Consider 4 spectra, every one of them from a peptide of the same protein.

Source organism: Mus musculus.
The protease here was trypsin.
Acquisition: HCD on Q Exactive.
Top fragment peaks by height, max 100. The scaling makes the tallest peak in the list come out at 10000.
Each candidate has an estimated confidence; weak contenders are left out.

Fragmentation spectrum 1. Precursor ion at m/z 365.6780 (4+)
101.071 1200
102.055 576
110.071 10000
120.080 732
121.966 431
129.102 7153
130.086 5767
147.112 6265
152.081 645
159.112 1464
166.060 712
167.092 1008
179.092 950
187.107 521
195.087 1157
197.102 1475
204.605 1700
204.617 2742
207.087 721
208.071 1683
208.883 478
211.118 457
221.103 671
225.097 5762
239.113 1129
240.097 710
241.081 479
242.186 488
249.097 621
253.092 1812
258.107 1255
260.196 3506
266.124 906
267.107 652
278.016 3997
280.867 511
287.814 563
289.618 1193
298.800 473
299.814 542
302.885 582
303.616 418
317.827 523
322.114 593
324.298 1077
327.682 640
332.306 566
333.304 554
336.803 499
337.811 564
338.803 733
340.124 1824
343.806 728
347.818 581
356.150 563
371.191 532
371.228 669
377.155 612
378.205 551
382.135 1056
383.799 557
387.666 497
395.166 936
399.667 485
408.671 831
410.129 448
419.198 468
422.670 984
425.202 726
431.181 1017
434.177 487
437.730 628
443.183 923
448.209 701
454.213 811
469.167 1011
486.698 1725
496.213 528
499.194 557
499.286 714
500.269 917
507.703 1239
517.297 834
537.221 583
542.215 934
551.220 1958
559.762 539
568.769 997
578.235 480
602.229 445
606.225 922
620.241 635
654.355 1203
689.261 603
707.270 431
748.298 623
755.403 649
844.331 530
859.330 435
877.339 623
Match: VSHDEHTHQEIK
Conf.: firm
Labelled peaks:
101.071 → imm Q
102.055 → imm E
110.071 → imm H
129.102 → y1-18
130.086 → y1-17
147.112 → y1
159.112 → a2
187.107 → b2
242.186 → y2-18
260.196 → y2
322.114 → int(SHD-18)
327.682 → y5(2+)
340.124 → int(SHD)
371.191 → int(QEI)
371.228 → y3-18
377.155 → int(HQE-18)
378.205 → y6(2+)
382.135 → int(HDE)
395.166 → int(HQE)
425.202 → y10(3+)
437.730 → y7-18(2+)
454.213 → y11(3+)
469.167 → int(SHDE)
496.213 → int(THQE)
499.286 → y4-18
500.269 → y4-17
517.297 → y4
559.762 → y9-18(2+)
568.769 → y9(2+)
654.355 → y5
755.403 → y6

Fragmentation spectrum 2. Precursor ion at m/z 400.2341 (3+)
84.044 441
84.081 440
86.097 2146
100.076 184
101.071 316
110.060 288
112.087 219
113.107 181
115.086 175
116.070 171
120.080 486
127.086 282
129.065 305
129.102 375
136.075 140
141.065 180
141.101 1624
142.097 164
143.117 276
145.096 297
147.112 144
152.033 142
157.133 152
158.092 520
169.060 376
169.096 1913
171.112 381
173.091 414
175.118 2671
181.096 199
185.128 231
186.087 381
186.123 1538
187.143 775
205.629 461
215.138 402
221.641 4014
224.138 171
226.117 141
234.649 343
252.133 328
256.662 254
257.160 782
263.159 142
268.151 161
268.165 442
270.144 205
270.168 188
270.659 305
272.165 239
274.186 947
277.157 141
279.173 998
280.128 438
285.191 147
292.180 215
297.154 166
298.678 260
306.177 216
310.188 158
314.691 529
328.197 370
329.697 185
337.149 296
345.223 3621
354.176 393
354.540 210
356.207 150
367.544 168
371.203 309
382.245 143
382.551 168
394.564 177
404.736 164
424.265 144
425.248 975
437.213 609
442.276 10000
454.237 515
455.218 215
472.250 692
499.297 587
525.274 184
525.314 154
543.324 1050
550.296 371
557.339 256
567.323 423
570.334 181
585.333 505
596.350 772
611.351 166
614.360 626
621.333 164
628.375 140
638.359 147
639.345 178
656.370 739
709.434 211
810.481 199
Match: GQK[Carbamidomethyl]TLATPAVR
Conf.: good
Labelled peaks:
84.044 → imm Q-17
86.097 → imm L/I
101.071 → imm Q
112.087 → imm R-17
141.101 → int(PA-28)
143.117 → int(AV-28)
145.096 → int(AT-28)
157.133 → int(LA-28)
158.092 → a2
169.060 → b2-17
169.096 → int(PA)
171.112 → int(AV)
173.091 → int(AT)
175.118 → y1
185.128 → int(LA)
186.087 → b2
187.143 → int(TL-28)
215.138 → int(TL)
221.641 → y4(2+)
252.133 → int(ATP-18)
257.160 → y2-17
263.159 → y5-18(2+)
268.165 → int(PAV)
270.144 → int(ATP)
272.165 → y5(2+)
274.186 → y2
298.678 → y6-18(2+)
328.197 → y3-17
345.223 → y3
354.176 → b3-17
371.203 → b3
424.265 → y4-18
425.248 → y4-17
442.276 → y4
454.237 → b4-18
472.250 → b4
525.314 → y5-18
543.324 → y5
557.339 → a5
567.323 → b5-18
585.333 → b5
596.350 → y6-18
614.360 → y6
628.375 → a6
638.359 → b6-18
639.345 → b6-17
656.370 → b6
709.434 → y7-18
810.481 → y8-18

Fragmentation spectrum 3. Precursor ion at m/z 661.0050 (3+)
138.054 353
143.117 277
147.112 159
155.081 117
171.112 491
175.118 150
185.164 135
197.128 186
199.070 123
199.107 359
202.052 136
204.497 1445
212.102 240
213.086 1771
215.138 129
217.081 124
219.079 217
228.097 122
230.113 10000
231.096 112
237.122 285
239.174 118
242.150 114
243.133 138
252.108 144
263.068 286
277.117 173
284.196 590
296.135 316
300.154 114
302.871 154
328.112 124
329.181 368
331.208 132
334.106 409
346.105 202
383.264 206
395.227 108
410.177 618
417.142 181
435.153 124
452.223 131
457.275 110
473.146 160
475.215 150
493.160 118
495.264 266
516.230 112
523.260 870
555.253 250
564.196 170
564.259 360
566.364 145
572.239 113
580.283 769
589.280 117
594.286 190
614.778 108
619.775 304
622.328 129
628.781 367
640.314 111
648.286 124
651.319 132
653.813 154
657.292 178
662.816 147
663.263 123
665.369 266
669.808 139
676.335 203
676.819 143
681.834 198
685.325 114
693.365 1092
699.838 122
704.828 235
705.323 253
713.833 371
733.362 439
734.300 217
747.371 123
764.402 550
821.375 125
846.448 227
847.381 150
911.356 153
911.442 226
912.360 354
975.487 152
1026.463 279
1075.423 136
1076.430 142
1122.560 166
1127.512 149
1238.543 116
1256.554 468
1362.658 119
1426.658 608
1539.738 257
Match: ASHNIGIAM[Oxidation]DTELGLIVPN
Conf.: firm
Labelled peaks:
143.117 → int(IG-28)
171.112 → int(IG)
197.128 → int(VP)
199.070 → int(DT-18)
212.102 → y2-18
213.086 → y2-17
215.138 → int(EL-28)
217.081 → int(DT)
219.079 → int(AM[Oxidation])
230.113 → y2
231.096 → int(TE)
242.150 → int(GIA)
243.133 → int(EL)
252.108 → int(HN)
263.068 → int(M[Oxidation]D)
284.196 → int(IGI)
296.135 → b3
300.154 → int(ELG)
329.181 → y3
334.106 → int(AM[Oxidation]D)
383.264 → int(GLIV)
410.177 → b4
435.153 → int(AM[Oxidation]DT)
452.223 → int(SHNI)
493.160 → int(M[Oxidation]DTE)
495.264 → a5
523.260 → b5
555.253 → b11-18(2+)
564.259 → b11(2+)
580.283 → b6
619.775 → b12-18(2+)
628.781 → b12(2+)
665.369 → a7
676.335 → b7-17
685.325 → b13(2+)
693.365 → b7
704.828 → b14-18(2+)
705.323 → b14-17(2+)
713.833 → b14(2+)
747.371 → b8-17
764.402 → b8
911.442 → b9
1026.463 → b10
1127.512 → b11
1238.543 → b12-18
1256.554 → b12
1362.658 → b14-64
1426.658 → b14
1539.738 → b15

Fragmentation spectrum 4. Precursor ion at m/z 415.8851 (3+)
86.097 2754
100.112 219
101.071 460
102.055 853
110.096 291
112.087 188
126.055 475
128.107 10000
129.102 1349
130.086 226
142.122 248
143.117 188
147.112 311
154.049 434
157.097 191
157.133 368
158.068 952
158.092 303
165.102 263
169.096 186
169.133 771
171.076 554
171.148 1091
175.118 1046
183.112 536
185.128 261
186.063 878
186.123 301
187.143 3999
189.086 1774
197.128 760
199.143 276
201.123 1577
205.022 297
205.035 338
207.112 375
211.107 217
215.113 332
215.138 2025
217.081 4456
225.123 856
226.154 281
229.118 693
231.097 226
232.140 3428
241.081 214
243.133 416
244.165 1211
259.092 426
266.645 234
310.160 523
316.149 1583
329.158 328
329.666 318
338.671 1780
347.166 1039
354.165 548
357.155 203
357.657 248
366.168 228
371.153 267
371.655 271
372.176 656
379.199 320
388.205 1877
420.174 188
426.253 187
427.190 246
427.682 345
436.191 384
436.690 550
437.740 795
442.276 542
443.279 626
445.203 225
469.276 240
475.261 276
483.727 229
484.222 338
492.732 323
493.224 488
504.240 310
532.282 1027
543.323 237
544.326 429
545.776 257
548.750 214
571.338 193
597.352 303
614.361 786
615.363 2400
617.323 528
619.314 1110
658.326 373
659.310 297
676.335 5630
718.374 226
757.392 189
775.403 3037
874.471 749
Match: [Acetyl]-LSEVVGSGKDGR
Conf.: good
Labelled peaks:
86.097 → imm L/I
102.055 → imm E
112.087 → imm R-17
128.107 → a1
129.102 → int(VG-28)
157.097 → int(VG)
158.092 → y1-17
171.148 → int(VV-28)
175.118 → y1
186.123 → int(GK)
189.086 → int(SE-28)
199.143 → int(VV)
201.123 → int(EV-28)
211.107 → int(EV-18)
215.113 → y2-17
215.138 → a2
217.081 → int(SE)
225.123 → b2-18
229.118 → int(EV)
232.140 → y2
243.133 → b2
266.645 → y5(2+)
310.160 → y6(2+)
316.149 → int(SEV)
329.158 → y3-18
329.666 → y7-18(2+)
338.671 → y7(2+)
347.166 → y3
354.165 → b3-18
372.176 → b3
379.199 → y8-18(2+)
388.205 → y8(2+)
437.740 → y9(2+)
475.261 → y4
532.282 → y5
545.776 → y11(2+)
619.314 → y6
658.326 → y7-18
659.310 → y7-17
676.335 → y7
757.392 → y8-18
775.403 → y8
874.471 → y9

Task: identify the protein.
Lipoamide acyltransferase component of branched-chain alpha-keto acid dehydrogenase complex, mitochondrial (Dbt, P53395).

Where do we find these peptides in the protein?
VSHDEHTHQEIK (156-167), GQKTLATPAVR (168-178), LSEVVGSGKDGR (188-199), ASHNIGIAMDTELGLIVPN (340-358).

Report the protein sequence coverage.
covered=54; length=482 residues; coverage=11%